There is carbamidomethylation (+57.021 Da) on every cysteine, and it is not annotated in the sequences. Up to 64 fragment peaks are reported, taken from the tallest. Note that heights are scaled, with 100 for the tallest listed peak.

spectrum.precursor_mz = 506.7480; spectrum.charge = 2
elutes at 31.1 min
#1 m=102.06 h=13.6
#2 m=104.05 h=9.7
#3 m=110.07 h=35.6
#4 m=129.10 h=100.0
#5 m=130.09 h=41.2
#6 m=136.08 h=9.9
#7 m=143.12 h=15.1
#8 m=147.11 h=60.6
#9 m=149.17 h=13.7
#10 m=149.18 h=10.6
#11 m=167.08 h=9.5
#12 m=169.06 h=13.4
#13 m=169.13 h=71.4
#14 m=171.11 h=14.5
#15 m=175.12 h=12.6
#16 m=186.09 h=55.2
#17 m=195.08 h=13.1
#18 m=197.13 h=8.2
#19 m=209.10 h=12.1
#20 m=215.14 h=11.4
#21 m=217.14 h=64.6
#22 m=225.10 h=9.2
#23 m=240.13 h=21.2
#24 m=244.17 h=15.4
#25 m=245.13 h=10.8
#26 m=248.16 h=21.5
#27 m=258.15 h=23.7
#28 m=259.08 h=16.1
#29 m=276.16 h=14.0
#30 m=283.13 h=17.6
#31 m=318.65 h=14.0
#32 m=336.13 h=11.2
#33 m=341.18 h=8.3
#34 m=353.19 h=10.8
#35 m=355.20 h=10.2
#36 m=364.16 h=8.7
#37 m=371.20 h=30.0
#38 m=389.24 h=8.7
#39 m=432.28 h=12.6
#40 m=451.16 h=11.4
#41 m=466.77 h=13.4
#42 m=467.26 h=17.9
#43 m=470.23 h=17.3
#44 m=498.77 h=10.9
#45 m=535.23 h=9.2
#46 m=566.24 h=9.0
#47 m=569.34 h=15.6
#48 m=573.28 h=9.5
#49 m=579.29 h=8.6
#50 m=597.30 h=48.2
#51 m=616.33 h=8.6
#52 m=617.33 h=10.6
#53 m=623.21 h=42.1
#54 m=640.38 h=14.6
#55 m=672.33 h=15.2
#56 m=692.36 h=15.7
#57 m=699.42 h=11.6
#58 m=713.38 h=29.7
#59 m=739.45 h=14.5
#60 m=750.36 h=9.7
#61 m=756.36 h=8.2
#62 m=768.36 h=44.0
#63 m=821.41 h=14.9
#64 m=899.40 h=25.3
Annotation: 147.11 y1 +K; 371.20 y3 +HS; 597.30 y5 +PE; 768.36 y7 +GN; 899.40 y8 +M; 245.13 b2 +IM; 129.10 y1-H2O; 130.09 y1-NH3; 353.19 y3-H2O; 579.29 y5-H2O; 750.36 y7-H2O; 217.14 a2; 364.16 int. PEH; 102.06 Imm-E; 104.05 Imm-M; 110.07 Imm-H
Top candidate: IMGNPEHSK
Confidence in the match: 99%
Modified residues: none; Molecular formula: C42H69N13O14S; Precursor error: +0.7 ppm; Protein's organism: Fusobacterium nucleatum

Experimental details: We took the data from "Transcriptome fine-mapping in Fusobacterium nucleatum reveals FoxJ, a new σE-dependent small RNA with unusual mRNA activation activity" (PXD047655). Sample source (organism): Fusobacterium nucleatum subsp. nucleatum ATCC 23726. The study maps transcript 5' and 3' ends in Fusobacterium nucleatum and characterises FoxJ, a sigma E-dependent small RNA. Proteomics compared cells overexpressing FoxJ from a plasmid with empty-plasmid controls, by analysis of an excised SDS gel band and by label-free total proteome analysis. Recorded for this sample: strain: ATCC 23726; material: cells; genome: NZ_CP028109.1. Enzymatic digestion was performed using trypsin. Fragmentation was carried out by HCD, with Orbitrap Fusion as the instrument.